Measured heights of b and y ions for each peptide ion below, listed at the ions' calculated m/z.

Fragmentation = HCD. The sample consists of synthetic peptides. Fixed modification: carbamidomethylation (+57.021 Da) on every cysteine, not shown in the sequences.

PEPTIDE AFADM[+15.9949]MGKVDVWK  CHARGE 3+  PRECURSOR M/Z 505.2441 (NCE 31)
147.113 | 21 y1
219.113 | 27 b2
290.150 | 1 b3
333.192 | 20 y2
416.240 | 1 y7^2
432.261 | 13 y3
481.760 | 3 y8^2
547.287 | 6 y4
555.278 | 21 y9^2
612.791 | 28 y10^2
646.356 | 9 y5
648.310 | 100 y11^2
721.844 | 20 y12^2
774.451 | 4 y6
831.472 | 18 y7
962.513 | 10 y8
1224.575 | 1 y10

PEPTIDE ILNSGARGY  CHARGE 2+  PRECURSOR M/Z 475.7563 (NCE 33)
182.081 | 39 y1
227.175 | 14 b2
239.103 | 27 y2
341.218 | 2 b3
395.204 | 2 y3
466.241 | 3 y4
523.262 | 16 y5
610.294 | 26 y6
724.337 | 100 y7
837.421 | 27 y8

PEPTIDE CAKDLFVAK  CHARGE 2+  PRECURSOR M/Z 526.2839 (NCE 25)
147.113 | 100 y1
218.150 | 51 y2
232.075 | 19 b2
317.218 | 7 y3
410.750 | 14 y7^2
417.713 | 10 b7^2
446.269 | 12 y8^2
453.231 | 5 b8^2
464.287 | 6 y4
475.197 | 16 b4
577.371 | 17 y5
692.398 | 23 y6
735.349 | 28 b6
820.493 | 29 y7
834.418 | 36 b7
891.530 | 5 y8
905.455 | 26 b8

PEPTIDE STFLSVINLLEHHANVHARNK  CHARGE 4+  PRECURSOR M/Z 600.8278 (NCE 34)
147.113 | 12 y1
189.087 | 33 b2
242.145 | 7 y6^3
261.156 | 35 y2
313.180 | 4 y5^2
336.155 | 22 b3
417.257 | 3 y3
455.254 | 5 y8^2
475.920 | 4 y12^3
488.294 | 13 y4
513.615 | 6 y13^3
523.784 | 15 y9^2
551.629 | 9 y14^3
589.324 | 24 y15^3
592.313 | 38 y10^2
622.347 | 12 y16^3
625.353 | 21 y5
651.357 | 35 y17^3
656.835 | 27 y11^2
689.052 | 11 y18^3
713.377 | 60 y12^2
724.421 | 10 y6
746.401 | 4 b13^2
769.919 | 33 y13^2
826.940 | 100 y14^2
838.464 | 16 y7
862.467 | 4 b8
883.482 | 74 y15^2
909.501 | 19 y8
933.016 | 9 y16^2
976.532 | 51 y17^2
1046.560 | 20 y9
1183.619 | 8 y10
1312.662 | 5 y11

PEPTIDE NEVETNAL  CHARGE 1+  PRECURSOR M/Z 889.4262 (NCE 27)
203.139 | 2 y2
244.093 | 61 b2
317.182 | 7 y3
343.161 | 72 b3
418.230 | 21 y4
472.204 | 56 b4
547.272 | 19 y5
573.251 | 29 b5
646.341 | 12 y6
687.294 | 18 b6
758.332 | 100 b7
775.383 | 1 y7

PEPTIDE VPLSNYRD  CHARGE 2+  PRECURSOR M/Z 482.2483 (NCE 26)
134.045 | 1 y1
197.128 | 6 b2
290.146 | 1 y2
310.213 | 1 b3
327.646 | 1 y5^2
384.188 | 1 y6^2
397.245 | 1 b4
415.730 | 1 b7^2
432.714 | 100 y7^2
453.209 | 1 y3
511.287 | 1 b5
567.252 | 3 y4
654.284 | 23 y5
674.351 | 1 b6
767.368 | 21 y6
864.421 | 12 y7

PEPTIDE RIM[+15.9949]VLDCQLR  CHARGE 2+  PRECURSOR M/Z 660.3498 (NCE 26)
175.119 | 17 y1
516.296 | 4 b4
576.292 | 100 y4
744.407 | 83 b6
1032.496 | 5 b8
1145.581 | 12 b9
1163.591 | 5 y9